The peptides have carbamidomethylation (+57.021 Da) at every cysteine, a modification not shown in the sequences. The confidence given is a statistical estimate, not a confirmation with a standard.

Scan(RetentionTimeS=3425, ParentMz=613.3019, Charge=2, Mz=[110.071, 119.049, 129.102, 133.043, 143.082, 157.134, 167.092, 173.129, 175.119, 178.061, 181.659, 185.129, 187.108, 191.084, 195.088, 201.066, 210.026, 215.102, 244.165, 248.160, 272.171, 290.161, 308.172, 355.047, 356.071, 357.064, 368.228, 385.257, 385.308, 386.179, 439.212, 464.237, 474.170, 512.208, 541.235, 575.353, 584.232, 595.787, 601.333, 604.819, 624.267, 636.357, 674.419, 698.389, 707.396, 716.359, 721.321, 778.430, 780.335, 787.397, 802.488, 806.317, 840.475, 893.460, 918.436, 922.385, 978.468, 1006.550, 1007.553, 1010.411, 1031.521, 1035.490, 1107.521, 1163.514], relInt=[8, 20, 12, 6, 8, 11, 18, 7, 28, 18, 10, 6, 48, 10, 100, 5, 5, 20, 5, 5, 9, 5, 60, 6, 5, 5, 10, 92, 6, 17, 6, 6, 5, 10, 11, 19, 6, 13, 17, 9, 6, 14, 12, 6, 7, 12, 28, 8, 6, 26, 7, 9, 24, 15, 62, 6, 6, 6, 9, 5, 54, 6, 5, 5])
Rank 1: GHLMADTDPLR, 99%
PTMs: none
Mass error: -2.3 ppm
Explained intensity: 49%
Backbone bonds with an ion: 7 of 10
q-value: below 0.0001
From protein: Multifunctional 2-oxoglutarate metabolism enzyme (kgd, P9WIS5)
Residues the ladder does not order: G1-H2, T7-D8, P9-L10
Fragment assignments:
110.07 imm H
167.09 a2
175.12 y1
195.09 b2
290.16 b3-H2O
308.17 b3
368.23 y3-NH3
385.26 y3
439.21 b4
601.33 y5
716.36 y6
787.40 y7
918.44 y8
1031.52 y9

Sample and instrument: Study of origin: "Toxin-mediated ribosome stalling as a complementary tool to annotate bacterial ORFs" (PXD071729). In terms of species, the sample is from Mycobacterium tuberculosis H37Rv. Enzyme used for proteolysis: trypsin. Run on Orbitrap Eclipse.